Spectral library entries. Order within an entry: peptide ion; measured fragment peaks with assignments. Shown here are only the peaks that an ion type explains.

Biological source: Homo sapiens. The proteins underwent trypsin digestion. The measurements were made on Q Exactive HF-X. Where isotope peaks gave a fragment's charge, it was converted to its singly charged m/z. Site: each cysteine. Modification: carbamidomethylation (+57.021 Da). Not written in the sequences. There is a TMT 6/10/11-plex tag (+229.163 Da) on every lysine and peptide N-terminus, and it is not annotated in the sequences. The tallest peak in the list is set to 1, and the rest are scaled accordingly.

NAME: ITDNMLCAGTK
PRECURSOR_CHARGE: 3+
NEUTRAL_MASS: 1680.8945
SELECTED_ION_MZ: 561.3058
| No. | Mass | intensity | assignment |
| --- | --- | --- | --- |
| 1 | 104.053 | 0.15 | imm M |
| 2 | 133.043 | 0.13 | imm C(cam) |
| 3 | 230.170 | 1.00 | intact tag |
| 4 | 315.259 | 0.23 | a1 |
| 5 | 343.254 | 0.30 | b1 |
| 6 | 376.276 | 0.36 | y1 |
| 7 | 477.323 | 0.10 | y2 |
| 8 | 516.334 | 0.06 | y3-18 |
| 9 | 534.345 | 0.29 | y3 |
| 10 | 559.329 | 0.22 | b3 |
| 11 | 605.382 | 0.16 | y4 |
| 12 | 645.378 | 0.05 | a4 |
| 13 | 673.372 | 0.58 | b4 |
| 14 | 765.413 | 0.14 | y5 |
| 15 | 776.418 | 0.14 | a5 |
| 16 | 804.412 | 0.34 | b5 |
| 17 | 917.498 | 0.07 | b6 |
$$$$
Chance of being right: 99%

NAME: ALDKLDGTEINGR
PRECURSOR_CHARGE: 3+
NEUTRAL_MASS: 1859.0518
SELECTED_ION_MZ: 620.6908
| No. | Mass | intensity | assignment |
| --- | --- | --- | --- |
| 1 | 112.087 | 0.04 | imm R-17 |
| 2 | 158.092 | 0.07 | y1-17 |
| 3 | 175.119 | 0.18 | y1 |
| 4 | 230.170 | 0.62 | intact tag |
| 5 | 273.212 | 0.05 | a1 |
| 6 | 301.208 | 0.10 | b1 |
| 7 | 329.157 | 0.04 | y3-17 |
| 8 | 459.266 | 0.08 | y4 |
| 9 | 529.319 | 0.16 | b3 |
| 10 | 746.380 | 0.27 | y7 |
| 11 | 861.410 | 0.04 | y8 |
| 12 | 886.578 | 0.06 | b4 |
| 13 | 999.661 | 0.04 | b5 |
| 14 | 1114.687 | 0.27 | b6 |
| 15 | 1254.752 | 0.04 | b8-18 |
| 16 | 1272.759 | 0.04 | b8 |
| 17 | 1331.749 | 0.16 | y10 |
| 18 | 1373.805 | 0.06 | a9 |
| 19 | 1401.801 | 0.18 | b9 |
| 20 | 1559.860 | 0.05 | y12 |
| 21 | 1860.062 | 1.00 | p |
$$$$
Chance of being right: 95%